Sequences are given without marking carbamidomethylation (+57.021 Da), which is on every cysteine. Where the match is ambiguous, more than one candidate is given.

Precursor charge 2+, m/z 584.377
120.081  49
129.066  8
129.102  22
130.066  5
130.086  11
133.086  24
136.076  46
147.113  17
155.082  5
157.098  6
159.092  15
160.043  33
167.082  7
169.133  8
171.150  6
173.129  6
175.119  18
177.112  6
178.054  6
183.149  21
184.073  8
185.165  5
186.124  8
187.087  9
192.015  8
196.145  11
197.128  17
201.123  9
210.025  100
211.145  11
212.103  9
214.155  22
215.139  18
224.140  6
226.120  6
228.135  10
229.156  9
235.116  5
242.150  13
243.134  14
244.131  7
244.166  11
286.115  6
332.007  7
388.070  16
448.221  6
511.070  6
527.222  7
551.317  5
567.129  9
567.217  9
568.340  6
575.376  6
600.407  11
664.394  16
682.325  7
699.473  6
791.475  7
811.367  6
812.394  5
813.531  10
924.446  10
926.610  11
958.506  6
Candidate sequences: {"QIINVIQLVK": 0.99}
Modifications: none
Backbone bonds with an ion: 5 of 9
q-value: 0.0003
Source protein: Phosphatidylinositol synthase 1 (CDP-alcohol phosphatidyltransferase1) (pis1, A0ABP0DCS8)
Measured neutral mass: 1166.739 Da
Stretches of unproven order: Q1-I2, I6-V9
Ion assignments:
* 129.102 = y1-H2O
* 130.086 = y1-NH3
* 147.113 = y1
* 214.155 = a2
* 224.140 = b2-H2O
* 229.156 = y2-NH3
* 242.150 = b2
* 551.317 = b5-NH3
* 568.340 = b5
* 575.376 = prec-H2O++
* 600.407 = y5
* 664.394 = b6-NH3
* 699.473 = y6
* 791.475 = b7-H2O
* 813.531 = y7
* 926.610 = y8

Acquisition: The sample was obtained from Sporothrix sp. EVs lyophilized, bead-lysed in 8 M urea, reduced (DTT), alkylated (iodoacetamide), trypsin-digested, stage-tip desalted; nanoLC C18 90-min gradient on Orbitrap Exploris 480, DDA with HCD. Protein cleavage by trypsin. Fragmentation: HCD; instrument: Orbitrap Exploris 480.